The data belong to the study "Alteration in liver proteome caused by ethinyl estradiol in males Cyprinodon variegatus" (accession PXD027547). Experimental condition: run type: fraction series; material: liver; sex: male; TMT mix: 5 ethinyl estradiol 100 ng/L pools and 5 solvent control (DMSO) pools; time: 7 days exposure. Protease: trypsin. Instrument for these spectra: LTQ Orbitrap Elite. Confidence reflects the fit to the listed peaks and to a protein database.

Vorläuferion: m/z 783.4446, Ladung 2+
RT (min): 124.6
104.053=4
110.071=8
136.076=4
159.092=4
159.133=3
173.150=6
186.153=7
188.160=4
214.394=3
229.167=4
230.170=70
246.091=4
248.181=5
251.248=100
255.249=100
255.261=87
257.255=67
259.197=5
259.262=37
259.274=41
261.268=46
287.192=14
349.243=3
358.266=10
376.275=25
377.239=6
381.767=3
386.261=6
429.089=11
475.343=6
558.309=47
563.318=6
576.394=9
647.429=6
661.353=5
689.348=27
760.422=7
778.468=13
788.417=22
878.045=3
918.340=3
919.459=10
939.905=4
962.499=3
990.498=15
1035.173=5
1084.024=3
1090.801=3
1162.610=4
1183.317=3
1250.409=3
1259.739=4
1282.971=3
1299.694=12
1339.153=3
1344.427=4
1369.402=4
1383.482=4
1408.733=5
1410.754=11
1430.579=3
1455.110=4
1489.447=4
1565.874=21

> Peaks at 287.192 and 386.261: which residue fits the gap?
The gap amounts to 99.069; the matching residue is valine (V) at residue mass 99.068.

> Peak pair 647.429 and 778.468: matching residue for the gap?
The spacing of 131.039 matches methionine (M), whose residue mass is 131.040.

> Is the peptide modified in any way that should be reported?
Yes. Mods: a TMT 6/10/11-plex tag on the N-terminus and a TMT 6/10/11-plex tag on K11.

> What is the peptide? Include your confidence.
{"[+229.1629]-GVGDMVMATVK[+229.1629]": "confident"}

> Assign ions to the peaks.
imm. M (104.053), tag ion (230.170), a1 (259.197), b1 (287.192), a2 (358.266), y1 (376.275), b2 (386.261), y2 (475.343), b4 (558.309), y3 (576.394), y4 (647.429), a5 (661.353), b5 (689.348), a6 (760.422), y5 (778.468), b6 (788.417), b7 (919.459), a8 (962.499), b8 (990.498), y9-H2O (1162.610), precursor (1565.874)